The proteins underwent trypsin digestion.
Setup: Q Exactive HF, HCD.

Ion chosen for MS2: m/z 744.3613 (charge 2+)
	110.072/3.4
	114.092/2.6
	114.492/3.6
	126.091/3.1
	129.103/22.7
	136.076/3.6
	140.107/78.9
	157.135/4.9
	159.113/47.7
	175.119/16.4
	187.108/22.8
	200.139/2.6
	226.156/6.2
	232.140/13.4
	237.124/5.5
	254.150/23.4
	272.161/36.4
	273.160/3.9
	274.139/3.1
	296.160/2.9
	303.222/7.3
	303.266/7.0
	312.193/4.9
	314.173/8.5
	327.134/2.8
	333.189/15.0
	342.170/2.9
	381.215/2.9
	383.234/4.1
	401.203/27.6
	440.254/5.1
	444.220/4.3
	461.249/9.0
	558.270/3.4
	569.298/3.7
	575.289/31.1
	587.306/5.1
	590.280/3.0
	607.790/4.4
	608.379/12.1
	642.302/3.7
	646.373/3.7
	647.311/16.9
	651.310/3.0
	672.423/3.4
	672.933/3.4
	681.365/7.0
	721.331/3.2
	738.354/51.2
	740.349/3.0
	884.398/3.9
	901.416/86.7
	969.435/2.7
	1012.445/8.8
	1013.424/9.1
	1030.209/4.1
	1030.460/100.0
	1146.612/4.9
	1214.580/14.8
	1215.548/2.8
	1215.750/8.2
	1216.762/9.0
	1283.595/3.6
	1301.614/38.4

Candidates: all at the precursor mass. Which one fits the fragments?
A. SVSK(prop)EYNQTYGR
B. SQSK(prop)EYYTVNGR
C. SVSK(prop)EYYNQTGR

SVSK(prop)EYYNQTGR (C). Matches among the b and y ions: 12 for A, 2 for B and 15 for C.

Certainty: 0.90
Peaks accounted for: y1 175.119, y2 232.140, y3 333.189, y4 461.249, y5 575.289, y6 738.354, y7 901.416, y8 1030.460, y9 1214.580, y9++ 607.790, y10 1301.614, y10++ 651.310, b2 187.108, b3 274.139, b5 587.306, y4-NH3 444.220, y6-NH3 721.331, y7-NH3 884.398, y8-H2O 1012.445, y10-H2O 1283.595, y10-H2O++ 642.302, b4-H2O 440.254, b5-H2O 569.298, a2 159.113, SK(prop)-H2O internal 254.150, SK(prop) internal 272.161, K(prop)E-H2O internal 296.160, K(prop)E internal 314.173, YY internal 327.134, SK(prop)E internal 401.203, Imm-Y 136.076